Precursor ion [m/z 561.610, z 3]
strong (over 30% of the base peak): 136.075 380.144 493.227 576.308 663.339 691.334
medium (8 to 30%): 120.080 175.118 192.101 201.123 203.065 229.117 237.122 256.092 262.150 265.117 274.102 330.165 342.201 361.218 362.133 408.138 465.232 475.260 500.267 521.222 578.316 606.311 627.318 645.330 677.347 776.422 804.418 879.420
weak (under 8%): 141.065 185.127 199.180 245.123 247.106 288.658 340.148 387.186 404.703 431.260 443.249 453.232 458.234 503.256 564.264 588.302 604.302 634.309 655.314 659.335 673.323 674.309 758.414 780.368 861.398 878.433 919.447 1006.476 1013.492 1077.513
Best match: YTDLIASDIS(fo)TNVSR (80%) / YTDLIASDIST(fo)NVSR (5%)
Same sequence; the site is what is uncertain.
Protein match: Uncharacterized protein (NVIE_016740, A0A060HS03)
Matched peaks (first sequence):
  175.118 y1
  262.150 y2
  361.218 y3
  475.260 y4
  576.308 y5
  288.658 y5^2
  691.334 y6
  804.418 y7
  919.447 y8
  1006.476 y9
  1077.513 y10
  265.117 b2
  380.144 b3
  493.227 b4
  606.311 b5
  677.347 b6
  245.123 y2-NH3
  458.234 y4-NH3
  673.323 y6-H2O
  674.309 y6-NH3
  247.106 b2-H2O
  362.133 b3-H2O
  588.302 b5-H2O
  659.335 b6-H2O
  861.398 b8-H2O
  237.122 a2
  465.232 a4
  578.316 a5
  185.127 IA internal
  201.123 DL-CO internal
  203.065 SD internal
  229.117 DL internal
  256.092 ASD-H2O internal
  274.102 ASD internal
  330.165 TDL internal
  342.201 DLI internal
  387.186 IASD internal
  443.249 TDLI internal
  136.075 imm(Y)

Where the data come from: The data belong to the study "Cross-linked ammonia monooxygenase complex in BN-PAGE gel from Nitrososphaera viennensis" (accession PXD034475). Sample species: Nitrososphaera viennensis EN76. The study investigates the subunit composition and structure of the archaeal ammonia monooxygenase (AMO) complex. This dataset holds the in-gel DSSO cross-linking of the AMO band cut from a blue-native PAGE gel of Nitrososphaera viennensis membrane extracts, one sample measured with and without FAIMS at several compensation voltages. Sample conditions: strain: EN76; material: membrane protein complex (ammonia monooxygenase band); treatment: DSSO cross-linking; medium: freshwater medium with ammonium chloride and pyruvate, continuous culture; extract: DDM membrane extract, BN-PAGE band 7. Proteolysis: trypsin. Recorded with HCD fragmentation (instrument: Q Exactive HF).